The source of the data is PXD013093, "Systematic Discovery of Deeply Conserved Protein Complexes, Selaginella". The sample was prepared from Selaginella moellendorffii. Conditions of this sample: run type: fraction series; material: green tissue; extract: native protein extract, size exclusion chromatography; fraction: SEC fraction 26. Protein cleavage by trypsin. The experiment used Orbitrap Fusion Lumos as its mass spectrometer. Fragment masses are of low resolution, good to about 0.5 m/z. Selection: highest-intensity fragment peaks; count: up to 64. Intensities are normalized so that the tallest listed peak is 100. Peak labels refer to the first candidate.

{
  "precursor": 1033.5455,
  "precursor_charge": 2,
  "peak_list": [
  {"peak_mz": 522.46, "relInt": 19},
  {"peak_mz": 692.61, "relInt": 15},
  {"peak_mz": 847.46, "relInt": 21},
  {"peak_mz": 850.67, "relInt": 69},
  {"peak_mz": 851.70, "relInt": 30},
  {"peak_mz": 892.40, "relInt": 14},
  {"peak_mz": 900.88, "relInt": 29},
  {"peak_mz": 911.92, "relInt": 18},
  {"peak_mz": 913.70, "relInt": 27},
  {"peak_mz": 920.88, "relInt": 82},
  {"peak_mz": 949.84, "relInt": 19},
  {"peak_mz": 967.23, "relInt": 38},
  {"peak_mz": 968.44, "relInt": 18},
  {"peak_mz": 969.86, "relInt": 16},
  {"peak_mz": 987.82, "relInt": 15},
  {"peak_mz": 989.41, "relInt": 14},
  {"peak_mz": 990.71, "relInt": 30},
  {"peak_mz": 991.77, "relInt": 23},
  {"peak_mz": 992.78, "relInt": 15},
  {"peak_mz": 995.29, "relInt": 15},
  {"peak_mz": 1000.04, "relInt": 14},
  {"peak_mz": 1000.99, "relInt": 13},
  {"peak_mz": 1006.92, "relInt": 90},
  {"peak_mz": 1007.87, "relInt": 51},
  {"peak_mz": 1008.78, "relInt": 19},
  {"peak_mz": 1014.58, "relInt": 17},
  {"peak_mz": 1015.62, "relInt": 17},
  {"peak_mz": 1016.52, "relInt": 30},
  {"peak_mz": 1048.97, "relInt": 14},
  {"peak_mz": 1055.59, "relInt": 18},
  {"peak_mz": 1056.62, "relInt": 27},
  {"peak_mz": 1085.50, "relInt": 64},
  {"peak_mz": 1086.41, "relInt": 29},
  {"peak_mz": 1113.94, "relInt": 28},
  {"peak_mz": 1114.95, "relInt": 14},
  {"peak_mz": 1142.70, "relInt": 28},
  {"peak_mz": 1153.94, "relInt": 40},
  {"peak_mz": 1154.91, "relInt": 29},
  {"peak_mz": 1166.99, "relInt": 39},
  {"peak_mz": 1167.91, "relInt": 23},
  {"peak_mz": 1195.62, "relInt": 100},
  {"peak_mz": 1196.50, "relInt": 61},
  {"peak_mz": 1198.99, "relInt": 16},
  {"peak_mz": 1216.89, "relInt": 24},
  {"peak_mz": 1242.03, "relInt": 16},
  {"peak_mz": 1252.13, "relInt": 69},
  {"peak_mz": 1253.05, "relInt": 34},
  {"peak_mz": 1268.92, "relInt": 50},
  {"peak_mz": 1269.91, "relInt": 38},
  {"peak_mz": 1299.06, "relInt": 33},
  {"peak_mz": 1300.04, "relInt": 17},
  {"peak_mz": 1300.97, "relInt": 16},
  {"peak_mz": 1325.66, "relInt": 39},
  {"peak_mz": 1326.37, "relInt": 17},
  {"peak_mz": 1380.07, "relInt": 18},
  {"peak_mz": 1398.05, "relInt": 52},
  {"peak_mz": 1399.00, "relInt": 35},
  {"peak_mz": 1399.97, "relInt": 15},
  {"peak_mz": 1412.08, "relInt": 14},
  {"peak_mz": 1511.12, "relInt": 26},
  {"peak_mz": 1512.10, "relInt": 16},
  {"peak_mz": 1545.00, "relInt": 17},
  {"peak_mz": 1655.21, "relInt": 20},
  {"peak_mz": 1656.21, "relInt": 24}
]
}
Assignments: 522.46 = y4, 692.61 = y6, 850.67 = y8, 949.84 = y9, 1006.92 = y10, 1153.94 = y11, 1268.92 = y12, 1398.05 = y13, 1511.12 = y14, 1655.21 = y16, 892.40 = y17(2+), 920.88 = y18(2+), 913.70 = b9, 1216.89 = b12, 1545.00 = b16, 1198.99 = b12-H2O, 851.70 = y8 M+1, 1007.87 = y10 M+1, 1154.91 = y11 M+1, 1269.91 = y12 M+1, 1399.00 = y13 M+1, 1512.10 = y14 M+1, 1656.21 = y16 M+1
Candidate peptides:
1. LIGQGSLEDFGVSAAVVEFK, 99%
Mods: none
Explained intensity: 42%
Bonds covered: 12 of 19
Neutral mass: 2065.076 Da
Residues whose order the peaks leave open: G5-S6, S13-A14, A15-V16, V17-K20